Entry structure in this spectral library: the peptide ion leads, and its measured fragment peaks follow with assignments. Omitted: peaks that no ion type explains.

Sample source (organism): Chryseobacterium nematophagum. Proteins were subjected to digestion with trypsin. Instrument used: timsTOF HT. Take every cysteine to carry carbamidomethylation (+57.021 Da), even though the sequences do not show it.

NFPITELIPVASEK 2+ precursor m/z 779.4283
234.123 / 2 "a2"
359.171 / 4 "b3"
441.235 / 3 "int(PITE)"
455.225 / 2 "b4-NH3"
472.255 / 2 "b4"
554.319 / 5 "int(PITEL)"
630.346 / 22 "y6"
639.869 / 5 "y12-H2O^2"
667.400 / 5 "int(PITELI)"
684.340 / 3 "b6-H2O"
722.409 / 6 "y13^2"
743.426 / 8 "y7"
770.424 / 2 "precursor-H2O^2"
815.426 / 3 "b7"
856.517 / 9 "y8"
985.548 / 17 "y9"
1086.605 / 18 "y10"
1199.692 / 4 "y11"
1278.735 / 10 "y12-H2O"
1296.743 / 100 "y12"
Est. probability: 0.99

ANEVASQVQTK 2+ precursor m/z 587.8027
315.130 / 3 "b3"
475.287 / 3 "y4"
552.294 / 1 "y10^2"
690.384 / 5 "y6"
743.407 / 2 "y7-H2O"
761.415 / 19 "y7"
860.480 / 6 "y8"
989.518 / 3 "y9"
1028.496 / 2 "b10"
1174.600 / 100 "precursor"
Est. probability: 0.99

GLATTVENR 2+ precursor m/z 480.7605
289.159 / 4 "y2"
325.189 / 2 "b4-H2O"
360.188 / 2 "y6^2"
386.703 / 5 "y7-H2O^2"
418.203 / 11 "y3"
471.753 / 2 "precursor-H2O^2"
472.244 / 4 "precursor-NH3^2"
472.254 / 2 "precursor-H2O^2 iso1"
500.250 / 3 "y4-NH3"
517.273 / 26 "y4"
525.300 / 2 "b6-H2O"
618.323 / 83 "y5"
701.358 / 5 "y6-H2O"
719.369 / 67 "y6"
772.395 / 19 "y7-H2O"
790.408 / 100 "y7"
Est. probability: 0.99

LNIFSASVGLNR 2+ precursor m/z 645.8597
228.135 / 11 "b2"
341.216 / 15 "b3"
459.270 / 7 "y4"
558.338 / 7 "y5"
699.388 / 7 "y7-NH3"
716.411 / 11 "y7"
803.440 / 100 "y8"
950.509 / 62 "y9"
1063.590 / 18 "y10"
Est. probability: 0.99